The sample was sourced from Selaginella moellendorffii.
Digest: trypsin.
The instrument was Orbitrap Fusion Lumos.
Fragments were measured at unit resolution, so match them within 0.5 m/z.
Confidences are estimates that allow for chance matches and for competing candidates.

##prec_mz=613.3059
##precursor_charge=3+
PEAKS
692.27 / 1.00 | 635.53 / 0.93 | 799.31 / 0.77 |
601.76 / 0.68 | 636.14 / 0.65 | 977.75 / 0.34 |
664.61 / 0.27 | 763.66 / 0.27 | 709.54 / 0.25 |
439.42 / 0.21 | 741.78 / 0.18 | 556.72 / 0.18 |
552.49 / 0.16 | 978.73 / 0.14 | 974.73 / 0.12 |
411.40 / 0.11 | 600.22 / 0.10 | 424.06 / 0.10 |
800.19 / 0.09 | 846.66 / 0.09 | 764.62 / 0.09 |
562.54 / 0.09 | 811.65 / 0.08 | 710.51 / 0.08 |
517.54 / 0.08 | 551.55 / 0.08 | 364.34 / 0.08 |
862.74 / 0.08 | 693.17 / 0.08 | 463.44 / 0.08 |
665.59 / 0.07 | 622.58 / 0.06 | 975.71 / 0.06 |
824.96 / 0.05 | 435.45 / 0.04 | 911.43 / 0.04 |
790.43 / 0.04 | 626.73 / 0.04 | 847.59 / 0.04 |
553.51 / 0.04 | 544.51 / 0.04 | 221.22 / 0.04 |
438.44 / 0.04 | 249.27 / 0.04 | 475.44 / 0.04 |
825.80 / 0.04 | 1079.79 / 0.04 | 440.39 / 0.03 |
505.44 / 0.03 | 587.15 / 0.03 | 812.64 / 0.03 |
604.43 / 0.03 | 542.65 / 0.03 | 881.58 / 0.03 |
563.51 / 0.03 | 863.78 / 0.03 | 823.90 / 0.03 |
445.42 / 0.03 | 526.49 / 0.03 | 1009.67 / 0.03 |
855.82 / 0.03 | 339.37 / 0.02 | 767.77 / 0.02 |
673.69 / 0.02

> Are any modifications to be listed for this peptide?
No modification to report.

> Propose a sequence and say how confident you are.
QLDVLPYYHSFWNR (confident)

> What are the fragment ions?
692.27 [y10++] | 635.53 [y9++] | 799.31 [y12++] | 709.54 [y5] | 741.78 [y11++] | 556.72 [b9-H2O++ or b9-NH3++] | 600.22 [b10-H2O++ or b10-NH3++] | 424.06 [y9+++ or y6++] | 846.66 [y13-H2O++ or y6] | 710.51 [y5 isotope] | 475.44 [y3] | 505.44 [y7++]

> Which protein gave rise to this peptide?
Aminotransferase (SELMODRAFT_270846, D8RGS2), residues 77 to 90 (shared; other genes: 1).

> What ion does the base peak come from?
m/z 692.27 represents y10++, namely the last 10 residues (LPYYHSFWNR), charge 2+.

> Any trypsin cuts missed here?
None.

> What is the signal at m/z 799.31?
The peak at m/z 799.31 comes from y12++, that is, the last 12 residues (DVLPYYHSFWNR), charge 2+.